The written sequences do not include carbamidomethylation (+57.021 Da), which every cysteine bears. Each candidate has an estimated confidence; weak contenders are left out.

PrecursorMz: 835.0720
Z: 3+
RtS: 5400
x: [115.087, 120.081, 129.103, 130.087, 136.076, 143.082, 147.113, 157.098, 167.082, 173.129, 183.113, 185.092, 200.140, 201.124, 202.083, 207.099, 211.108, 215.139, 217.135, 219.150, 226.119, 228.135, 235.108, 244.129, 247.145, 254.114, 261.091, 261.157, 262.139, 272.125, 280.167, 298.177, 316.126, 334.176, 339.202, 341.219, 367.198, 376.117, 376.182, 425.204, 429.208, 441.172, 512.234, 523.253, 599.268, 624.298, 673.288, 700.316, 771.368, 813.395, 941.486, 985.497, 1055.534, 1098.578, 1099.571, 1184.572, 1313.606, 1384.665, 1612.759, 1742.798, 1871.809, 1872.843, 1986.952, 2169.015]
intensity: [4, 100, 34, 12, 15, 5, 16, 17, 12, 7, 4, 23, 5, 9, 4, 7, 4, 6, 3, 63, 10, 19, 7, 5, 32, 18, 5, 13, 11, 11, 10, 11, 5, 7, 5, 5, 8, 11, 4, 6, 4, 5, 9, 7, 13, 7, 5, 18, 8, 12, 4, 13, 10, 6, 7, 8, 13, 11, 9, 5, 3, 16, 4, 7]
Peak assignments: 147.11 -> y(1) +K, 262.14 -> y(2) +D, 425.20 -> y(3) +Y, 512.23 -> y(4) +S, 599.27 -> y(5) +S, 700.32 -> y(6) +T, 813.40 -> y(7) +L, 941.49 -> y(8) +K, 1055.53 -> y(9) +N, 1184.57 -> y(10) +E, 1313.61 -> y(11) +E, 1384.67 -> y(12) +A, 1612.76 -> y(14) +DL, 1872.84 -> y(16) +ME, 247.15 -> b(2) +VF, 334.18 -> b(3) +S, 129.10 -> y(1)-H2O, 130.09 -> y(1)-NH3, 244.13 -> y(2)-H2O, 219.15 -> a(2), 157.10 -> internal-SP-CO, 167.08 -> internal-SP-H2O, 173.13 -> internal-SI-CO, 183.11 -> internal-SI-H2O, 185.09 -> internal-SP, 201.12 -> internal-SI, 215.14 -> internal-LT, 235.11 -> internal-FS, 254.11 -> internal-SPS-H2O, 261.09 -> internal-ME, 272.13 -> internal-SPS, 280.17 -> internal-PSI-H2O, 298.18 -> internal-PSI, 376.12 -> internal-MED, 673.29 -> internal-PSIMED, 120.08 -> imm(F), 136.08 -> imm(Y)
Suggested sequence: VFSPSIMEDLAEENKLTSSYDK, probability 0.99
Mods: none | Molecular formula: C109H171N25O40S | Calculated mass: 2502.1836 Da | Precursor error: +4.2 ppm | Explained intensity: 77% | Bond coverage: 16 of 21 | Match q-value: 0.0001 | From protein: M3 family oligoendopeptidase (HMPREF9195_00011, A0AA87THH3) | Position in protein: 128-149 | Neutral mass: 2502.194 Da

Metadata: Sample conditions: organism: Treponema sp. T19; material: cell pellet. Protease for the digest: trypsin. The instrument in this experiment was Q Exactive.